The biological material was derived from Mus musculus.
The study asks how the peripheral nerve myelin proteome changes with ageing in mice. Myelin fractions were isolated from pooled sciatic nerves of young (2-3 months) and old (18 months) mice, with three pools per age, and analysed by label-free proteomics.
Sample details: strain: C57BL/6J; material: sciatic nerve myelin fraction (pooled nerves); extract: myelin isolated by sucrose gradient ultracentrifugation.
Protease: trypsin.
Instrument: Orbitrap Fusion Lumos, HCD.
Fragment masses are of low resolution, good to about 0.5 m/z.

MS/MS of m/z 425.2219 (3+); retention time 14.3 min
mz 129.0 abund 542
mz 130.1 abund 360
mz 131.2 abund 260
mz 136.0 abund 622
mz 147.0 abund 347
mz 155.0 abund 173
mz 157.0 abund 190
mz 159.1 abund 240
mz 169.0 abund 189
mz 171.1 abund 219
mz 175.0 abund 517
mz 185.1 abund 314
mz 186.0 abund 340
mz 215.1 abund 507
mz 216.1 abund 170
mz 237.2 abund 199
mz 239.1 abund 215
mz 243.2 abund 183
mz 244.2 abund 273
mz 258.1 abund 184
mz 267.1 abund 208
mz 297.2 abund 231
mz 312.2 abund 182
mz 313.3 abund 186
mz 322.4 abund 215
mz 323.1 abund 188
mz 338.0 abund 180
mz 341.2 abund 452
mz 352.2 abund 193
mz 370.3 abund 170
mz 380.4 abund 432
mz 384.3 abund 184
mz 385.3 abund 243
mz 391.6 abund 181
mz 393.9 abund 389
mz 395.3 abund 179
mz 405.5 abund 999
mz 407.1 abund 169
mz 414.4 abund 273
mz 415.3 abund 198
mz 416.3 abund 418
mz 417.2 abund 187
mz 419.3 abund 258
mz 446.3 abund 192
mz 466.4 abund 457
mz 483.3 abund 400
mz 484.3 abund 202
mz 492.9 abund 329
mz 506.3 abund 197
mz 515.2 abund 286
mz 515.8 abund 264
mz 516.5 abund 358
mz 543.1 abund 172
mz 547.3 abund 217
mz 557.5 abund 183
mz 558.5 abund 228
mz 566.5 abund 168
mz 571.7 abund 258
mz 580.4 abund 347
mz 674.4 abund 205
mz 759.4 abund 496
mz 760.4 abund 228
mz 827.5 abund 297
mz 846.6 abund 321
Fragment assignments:
m/z 147.0: y1 +K
m/z 244.2: y2 +P
m/z 341.2: y3 +P
m/z 171.1: y3 2+
m/z 759.4: y7
m/z 380.4: y7 2+
m/z 516.5: y10 2+ +GQS
m/z 243.2: b2 +LE
m/z 515.2: b5 +GQS
m/z 515.8: b10 2+
m/z 129.0: y1-H2O
m/z 547.3: y5-H2O
m/z 215.1: a2
m/z 419.3: precursor-H2O 3+
m/z 760.4: y7 M+1
Rank 1: LEGQSPPHSPPK (almost certain)
Explained intensity: 28%
Bond coverage: 5 of 11
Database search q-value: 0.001
Source protein: Evolutionarily conserved signaling intermediate in Toll pathway, mitochondrial (Ecsit, Q9QZH6)
Residues: 406-417
Protein's organism: Mus musculus
Residues whose order the peaks leave open: L1-E2, G3-S5, P6-S9